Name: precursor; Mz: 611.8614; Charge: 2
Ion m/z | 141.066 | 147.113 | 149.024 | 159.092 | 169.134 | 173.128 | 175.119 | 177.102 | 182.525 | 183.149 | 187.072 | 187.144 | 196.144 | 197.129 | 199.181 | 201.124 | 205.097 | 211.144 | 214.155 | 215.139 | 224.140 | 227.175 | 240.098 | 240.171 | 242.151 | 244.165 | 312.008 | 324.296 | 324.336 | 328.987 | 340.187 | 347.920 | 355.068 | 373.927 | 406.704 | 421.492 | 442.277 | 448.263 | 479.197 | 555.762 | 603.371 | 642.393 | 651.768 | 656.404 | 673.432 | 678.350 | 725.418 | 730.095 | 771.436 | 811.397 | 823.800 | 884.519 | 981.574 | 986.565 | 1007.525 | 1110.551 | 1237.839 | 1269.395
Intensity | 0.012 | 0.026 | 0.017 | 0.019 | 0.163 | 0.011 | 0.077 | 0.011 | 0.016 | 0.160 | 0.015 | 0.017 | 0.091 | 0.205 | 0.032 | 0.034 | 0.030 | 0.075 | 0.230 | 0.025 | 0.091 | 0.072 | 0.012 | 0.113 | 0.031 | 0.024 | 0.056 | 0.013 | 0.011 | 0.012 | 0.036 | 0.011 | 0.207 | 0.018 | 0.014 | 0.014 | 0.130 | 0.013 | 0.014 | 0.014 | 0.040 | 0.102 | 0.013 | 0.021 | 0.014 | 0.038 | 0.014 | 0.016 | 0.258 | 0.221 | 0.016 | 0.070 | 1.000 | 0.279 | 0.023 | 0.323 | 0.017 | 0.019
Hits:
1) QIPIESIPGIR | 0.99
Modifications: none | Formula: C55H95N15O16 | Precursor mass error: +0.1 ppm | Intensity explained: 50% | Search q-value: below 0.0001 | Taxon: Mus musculus
Peak identities: 173.128 -> internal-SI-CO; 175.119 -> y1; 183.149 -> internal-IP-CO; 201.124 -> internal-SI; 211.144 -> internal-IP; 214.155 -> a2; 224.140 -> b2-H2O; 242.151 -> b2; 340.187 -> internal-PIE; 442.277 -> y4; 642.393 -> y6; 771.436 -> y7; 884.519 -> y8; 981.574 -> y9

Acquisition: Sample from Mus musculus. The sample: material: RNA pull-down eluate from differentiated neuronal cell lysate; extract: desthiobiotinylated RNA affinity purification. Peptides were generated by digestion with trypsin. Analysis was carried out on Q Exactive HF. Note that fragments of known charge are reported as if singly charged.